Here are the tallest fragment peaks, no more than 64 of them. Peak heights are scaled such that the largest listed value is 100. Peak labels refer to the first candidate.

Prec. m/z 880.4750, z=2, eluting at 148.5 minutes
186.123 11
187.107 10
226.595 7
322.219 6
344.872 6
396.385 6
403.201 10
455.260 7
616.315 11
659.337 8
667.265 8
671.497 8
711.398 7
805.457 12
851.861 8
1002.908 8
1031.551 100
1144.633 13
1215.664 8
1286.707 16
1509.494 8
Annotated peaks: 805.457 y7, 1031.551 y9, 1144.633 y10, 1215.664 y11, 1286.707 y12, 616.315 b6, 455.260 y4-NH3, 186.123 a2, 403.201 int. LM[+15.9949]AA
Candidates, best first:
1. NVLM[+15.9949]AAIPEAYVPSIR (confidence 0.90)
Chemical formula: C79H130N20O23S | Monoisotopic mass: 1758.9338 Da | Bonds covered: 5 of 15 | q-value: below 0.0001 | Protein: histidine kinase (CT1358, Q8KCQ5) | Organism: Chlorobaculum tepidum | Order not fixed by the main ion series: N1-M4, P8-E9, A10-R16

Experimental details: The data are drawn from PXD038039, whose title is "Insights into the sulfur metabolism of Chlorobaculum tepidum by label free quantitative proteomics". In terms of species, the sample is from Chlorobaculum tepidum TLS. Sample details: material: whole cell lysate; time: 40 hours post incubation. Protein digestion was performed with trypsin. Peptides were fragmented with HCD.